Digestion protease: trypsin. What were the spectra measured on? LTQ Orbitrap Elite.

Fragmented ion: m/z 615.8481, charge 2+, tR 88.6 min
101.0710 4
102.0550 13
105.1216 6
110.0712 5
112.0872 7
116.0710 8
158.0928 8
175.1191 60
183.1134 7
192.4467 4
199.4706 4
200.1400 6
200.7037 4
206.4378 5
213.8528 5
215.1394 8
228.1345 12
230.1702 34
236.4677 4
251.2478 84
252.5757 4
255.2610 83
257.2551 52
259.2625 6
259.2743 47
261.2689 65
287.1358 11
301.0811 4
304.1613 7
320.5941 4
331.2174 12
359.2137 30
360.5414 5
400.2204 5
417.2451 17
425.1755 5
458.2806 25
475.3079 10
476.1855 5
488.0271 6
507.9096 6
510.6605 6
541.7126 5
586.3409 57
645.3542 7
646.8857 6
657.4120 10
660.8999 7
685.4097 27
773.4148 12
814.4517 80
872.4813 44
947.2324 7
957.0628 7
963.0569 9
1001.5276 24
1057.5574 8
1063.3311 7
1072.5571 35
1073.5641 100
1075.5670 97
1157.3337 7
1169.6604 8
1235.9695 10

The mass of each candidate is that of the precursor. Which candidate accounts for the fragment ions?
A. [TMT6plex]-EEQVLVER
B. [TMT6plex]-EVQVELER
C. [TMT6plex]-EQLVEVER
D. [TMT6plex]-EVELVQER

The answer is [TMT6plex]-EVQVELER, option B. Ion matches (b and y): 4 for A, 11 for B, 4 for C and 6 for D.

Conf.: 99%
Fragment assignments: y1 = 175.12; y2 = 304.16; y3 = 417.25; y5 = 645.35; y6 = 773.41; y7 = 872.48; b1 = 359.21; b2 = 458.28; b3 = 586.34; b4 = 685.41; b5 = 814.45; y1-NH3 = 158.09; y2-NH3 = 287.14; y3-NH3 = 400.22; a1 = 331.22; a4 = 657.41; Imm-Q = 101.07; Imm-E = 102.06; Imm-R-NH3 = 112.09; tag ion = 230.17